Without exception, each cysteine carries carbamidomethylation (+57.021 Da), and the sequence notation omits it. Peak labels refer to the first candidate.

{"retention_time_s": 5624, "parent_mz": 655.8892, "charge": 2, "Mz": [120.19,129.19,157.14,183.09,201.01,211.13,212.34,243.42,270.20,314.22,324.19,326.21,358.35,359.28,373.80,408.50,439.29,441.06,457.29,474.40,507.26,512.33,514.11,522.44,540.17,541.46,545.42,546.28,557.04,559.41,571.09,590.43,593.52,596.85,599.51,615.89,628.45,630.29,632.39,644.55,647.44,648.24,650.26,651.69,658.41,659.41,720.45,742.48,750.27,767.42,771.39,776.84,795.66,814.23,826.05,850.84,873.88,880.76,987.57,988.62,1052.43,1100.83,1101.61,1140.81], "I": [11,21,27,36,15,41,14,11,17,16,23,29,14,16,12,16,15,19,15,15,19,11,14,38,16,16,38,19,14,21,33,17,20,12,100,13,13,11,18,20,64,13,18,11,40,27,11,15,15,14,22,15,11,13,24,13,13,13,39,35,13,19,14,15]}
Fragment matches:
- y11++, 599.51
- b2, 211.13
- y6, 658.41
- y9, 987.57
- y5, 545.42
- b5-H2O, 522.44
- a2, 183.09
- y1-H2O, 157.14
- b3, 324.19
- y7, 771.39
- y2-H2O, 270.20
- y3, 359.28
- y4-NH3, 457.29
- b4, 439.29
- y4, 474.40
- a5, 512.33
Peptide matches:
1) LPLDTILADAIR (99%)
Elemental formula: C59H103N15O18
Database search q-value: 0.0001

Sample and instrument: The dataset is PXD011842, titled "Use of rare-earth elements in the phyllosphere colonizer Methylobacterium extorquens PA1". Taxonomy: Methylorubrum extorquens PA1. Conditions of this sample: strain: PA1; material: bacterial cells; setting: in planta (Arabidopsis thaliana phyllosphere). enzyme=trypsin. Instrument: Orbitrap Fusion, HCD. Low-resolution MS/MS; allow 0.5 m/z on fragment masses.